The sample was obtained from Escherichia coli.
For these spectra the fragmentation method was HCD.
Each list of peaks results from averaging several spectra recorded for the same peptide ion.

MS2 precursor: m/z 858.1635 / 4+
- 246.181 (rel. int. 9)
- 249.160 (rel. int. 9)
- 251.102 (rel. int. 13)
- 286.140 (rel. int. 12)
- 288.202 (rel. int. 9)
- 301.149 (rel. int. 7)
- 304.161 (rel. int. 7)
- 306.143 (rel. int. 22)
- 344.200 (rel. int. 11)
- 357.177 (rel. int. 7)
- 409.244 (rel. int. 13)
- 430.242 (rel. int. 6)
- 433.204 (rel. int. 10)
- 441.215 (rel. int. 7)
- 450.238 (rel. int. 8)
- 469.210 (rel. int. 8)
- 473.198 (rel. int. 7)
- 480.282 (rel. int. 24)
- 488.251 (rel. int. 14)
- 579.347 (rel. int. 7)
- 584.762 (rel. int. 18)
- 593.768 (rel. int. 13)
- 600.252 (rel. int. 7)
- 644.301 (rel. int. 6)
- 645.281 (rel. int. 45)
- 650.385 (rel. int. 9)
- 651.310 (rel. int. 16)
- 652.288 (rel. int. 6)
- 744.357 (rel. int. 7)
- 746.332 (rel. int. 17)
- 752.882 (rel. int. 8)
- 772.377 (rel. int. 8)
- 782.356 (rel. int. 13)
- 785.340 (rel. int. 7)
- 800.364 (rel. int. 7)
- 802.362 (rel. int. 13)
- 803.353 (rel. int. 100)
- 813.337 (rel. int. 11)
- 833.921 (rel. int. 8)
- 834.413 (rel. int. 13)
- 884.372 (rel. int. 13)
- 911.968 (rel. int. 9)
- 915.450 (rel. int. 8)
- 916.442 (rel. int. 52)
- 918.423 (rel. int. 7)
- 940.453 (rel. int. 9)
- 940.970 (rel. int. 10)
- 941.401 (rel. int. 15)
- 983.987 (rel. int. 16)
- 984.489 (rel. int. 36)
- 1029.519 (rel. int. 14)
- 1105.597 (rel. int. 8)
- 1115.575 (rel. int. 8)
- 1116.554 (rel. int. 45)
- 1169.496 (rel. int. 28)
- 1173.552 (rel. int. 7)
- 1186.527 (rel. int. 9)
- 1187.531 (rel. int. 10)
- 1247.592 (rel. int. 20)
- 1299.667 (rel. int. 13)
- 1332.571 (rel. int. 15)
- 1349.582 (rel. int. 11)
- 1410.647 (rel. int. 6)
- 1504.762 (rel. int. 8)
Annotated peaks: 984.489 [y19^2], 1169.496 [b10-NH3], 480.282 [y4], 584.762 [b10-H2O^2], 1332.571 [b11-NH3], 941.401 [b8-NH3], 884.372 [b7-NH3], 409.244 [y3], 593.768 [b10^2], 834.413 [y15^2], 286.140 [int GLD], 1349.582 [b11], 813.337 [b6-NH3], 940.970 [y18^2], 1187.531 [b10 iso1], 1186.527 [b10], 246.181 [y2], 650.385 [y6], 1504.762 [y14], 752.882 [y14^2], 301.149 [int SGGV], 579.347 [y5], 744.357 [y14-NH3^2], 357.177 [int AGLD]
Peptide call: QIC[Carbamidomethyl]QHYAGLDYISGGVYGFGHNN[Deamidated]NIAVAYVK
Confidence: 0.35
Could also be: QIC[Carbamidomethyl]QHYAGLDYISGGVYGFGHN[Deamidated]NNIAVAYVK, 0.30; QIC[Carbamidomethyl]QHYAGLDYISGGVYGFGHNNN[Deamidated]IAVAYVK, 0.25
These differ only in where the modification sits.
Protein: Rhamnosyltransferase WbbL (wbbL, P36667)
Protein positions: 44-74
Protein's organism: Escherichia coli